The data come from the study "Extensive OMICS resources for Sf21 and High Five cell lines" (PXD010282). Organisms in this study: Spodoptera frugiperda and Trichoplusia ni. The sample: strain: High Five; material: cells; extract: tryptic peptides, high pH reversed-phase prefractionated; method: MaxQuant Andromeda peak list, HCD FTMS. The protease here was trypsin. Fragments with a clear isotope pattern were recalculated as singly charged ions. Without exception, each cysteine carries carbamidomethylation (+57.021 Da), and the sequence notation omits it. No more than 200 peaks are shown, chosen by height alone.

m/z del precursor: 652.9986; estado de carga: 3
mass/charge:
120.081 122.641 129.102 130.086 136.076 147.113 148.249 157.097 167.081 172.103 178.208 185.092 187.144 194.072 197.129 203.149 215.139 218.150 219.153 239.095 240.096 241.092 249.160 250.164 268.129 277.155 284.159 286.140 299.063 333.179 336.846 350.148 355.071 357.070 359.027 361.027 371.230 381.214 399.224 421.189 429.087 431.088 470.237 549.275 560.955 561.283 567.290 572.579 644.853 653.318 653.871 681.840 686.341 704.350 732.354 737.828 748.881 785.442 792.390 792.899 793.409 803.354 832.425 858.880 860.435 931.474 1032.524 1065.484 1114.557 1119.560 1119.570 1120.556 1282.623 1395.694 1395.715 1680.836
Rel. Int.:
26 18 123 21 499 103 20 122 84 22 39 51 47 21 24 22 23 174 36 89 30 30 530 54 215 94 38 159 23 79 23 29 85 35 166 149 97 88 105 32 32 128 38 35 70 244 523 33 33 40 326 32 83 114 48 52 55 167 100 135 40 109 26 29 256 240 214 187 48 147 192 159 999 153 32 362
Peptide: LYPSTIYSTAGVHPHDAK 0.99
Elemental formula: C89H133N23O27
Calculated mass: 1955.9741 Da
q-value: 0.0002
Stretches of unproven order: L1-Y2, G11-V12
Peak assignments:
- 129.102: y(1)-18
- 130.086: y(1)-17
- 136.076: Imm-Y
- 147.113: y(1)
- 157.097: internal-GV
- 167.081: internal-PS-18
- 185.092: internal-PS
- 187.144: internal-TI-28
- 197.129: internal-TI-18
- 215.139: internal-TI
- 218.150: y(2)
- 219.153: y(2)+i
- 249.160: a(2)
- 250.164: a(2)+i
- 268.129: internal-PST-18
- 277.155: b(2)
- 286.140: internal-PST
- 333.179: y(3)
- 350.148: internal-PHD
- 399.224: internal-PSTI
- 470.237: y(4)
- 549.275: y(5)-18
- 567.290: y(5)
- 686.341: y(6)-18
- 704.350: y(6)
- 748.881: y(14)^2
- 792.390: y(15)^2
- 860.435: y(8)
- 931.474: y(9)
- 1032.524: y(10)
- 1119.560: y(11)
- 1120.556: y(11)+i
- 1282.623: y(12)
- 1395.694: y(13)
- 1680.836: y(16)